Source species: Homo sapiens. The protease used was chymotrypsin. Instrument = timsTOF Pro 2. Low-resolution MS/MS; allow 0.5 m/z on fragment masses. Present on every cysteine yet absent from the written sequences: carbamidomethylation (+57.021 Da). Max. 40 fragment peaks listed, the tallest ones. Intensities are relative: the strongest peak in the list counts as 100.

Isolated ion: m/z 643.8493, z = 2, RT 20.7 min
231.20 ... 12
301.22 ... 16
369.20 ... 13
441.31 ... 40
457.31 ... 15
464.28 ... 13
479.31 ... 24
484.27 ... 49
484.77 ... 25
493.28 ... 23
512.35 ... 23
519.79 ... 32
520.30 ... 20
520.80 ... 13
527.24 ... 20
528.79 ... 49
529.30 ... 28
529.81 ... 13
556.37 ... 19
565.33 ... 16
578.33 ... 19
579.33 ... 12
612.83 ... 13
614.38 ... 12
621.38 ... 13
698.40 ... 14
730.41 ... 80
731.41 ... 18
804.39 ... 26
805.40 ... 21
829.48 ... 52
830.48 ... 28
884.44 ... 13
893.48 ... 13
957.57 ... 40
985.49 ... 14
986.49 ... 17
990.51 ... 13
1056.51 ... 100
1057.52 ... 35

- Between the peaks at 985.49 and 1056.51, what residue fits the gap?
  The interval measures 71.02 and matches alanine (A), residue mass 71.04.

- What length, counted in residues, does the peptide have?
  13 residues.

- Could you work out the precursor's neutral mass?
  1285.684 Da, found by subtracting 1.00728 from the m/z and multiplying the difference by 2.

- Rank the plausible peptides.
  AKIQAGEGETAVL, probability 99%

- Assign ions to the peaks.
  231.20 y2
441.31 b4
484.27 a5 or b10-H2O^2+
493.28 b10^2+
512.35 b5
528.79 b11^2+
578.33 b12^2+
698.40 b7
884.44 b9
985.49 b10
1056.51 b11
1057.52 b11 isotope

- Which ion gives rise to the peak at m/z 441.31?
  The identity of the m/z 441.31 peak is b4: the first 4 residues (AKIQ), charge 1+.

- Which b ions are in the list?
  b4, b5, b7, b9, b10, b11 and b12.

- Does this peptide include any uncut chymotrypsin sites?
  Zero.

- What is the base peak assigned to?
  The m/z 1056.51 peak is b11, meaning the first 11 residues (AKIQAGEGETA), charge 1+.